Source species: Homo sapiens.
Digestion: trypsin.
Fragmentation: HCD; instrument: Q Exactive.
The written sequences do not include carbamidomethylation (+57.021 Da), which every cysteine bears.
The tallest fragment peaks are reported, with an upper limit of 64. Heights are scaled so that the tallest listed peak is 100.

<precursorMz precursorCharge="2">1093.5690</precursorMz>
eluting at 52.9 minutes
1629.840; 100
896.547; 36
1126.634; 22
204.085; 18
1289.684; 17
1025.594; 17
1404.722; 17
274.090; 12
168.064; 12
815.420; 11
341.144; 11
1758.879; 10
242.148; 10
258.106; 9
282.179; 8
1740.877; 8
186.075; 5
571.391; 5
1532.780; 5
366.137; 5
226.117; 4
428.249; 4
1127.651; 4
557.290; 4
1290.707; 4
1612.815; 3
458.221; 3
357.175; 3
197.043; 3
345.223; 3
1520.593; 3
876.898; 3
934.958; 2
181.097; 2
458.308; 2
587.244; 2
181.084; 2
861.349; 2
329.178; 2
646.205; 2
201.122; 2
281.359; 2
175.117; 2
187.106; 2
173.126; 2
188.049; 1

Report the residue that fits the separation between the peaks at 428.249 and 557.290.
The step is 129.041; glutamate (E) has residue mass 129.043 and matches it.

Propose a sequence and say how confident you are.
1) VSIQEPQDYTEPVELLAVR, probability 0.99

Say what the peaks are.
1629.840: y14+; 896.547: y8+; 1126.634: y10+; 1289.684: y11+; 1025.594: y9+; 1404.722: y12+; 815.420: y14++; 341.144: internal PQD; 1758.879: y15+; 242.148: internal IQ; 258.106: internal QE; 282.179: b3-H2O+; 1740.877: y15-H2O+; 571.391: y5+; 1532.780: y13+; 226.117: internal PQ; 428.249: b4+; 557.290: b5+; 1612.815: y14-NH3+; 458.221: internal SIQE; 345.223: y3+; 934.958: y16-H2O++; 458.308: y4+; 329.178: internal SIQ; 201.122: internal SI; 175.117: y1+; 187.106: b2+; 173.126: internal SI-CO

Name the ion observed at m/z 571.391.
m/z 571.391, ion y5+, the last 5 residues (LLAVR), charge 1+.

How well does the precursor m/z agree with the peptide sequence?
The error is -1.5 ppm, given a calculated m/z of 1093.5706.

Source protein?
Roundabout homolog 4 (ROBO4, Q8WZ75), residues 223 to 241.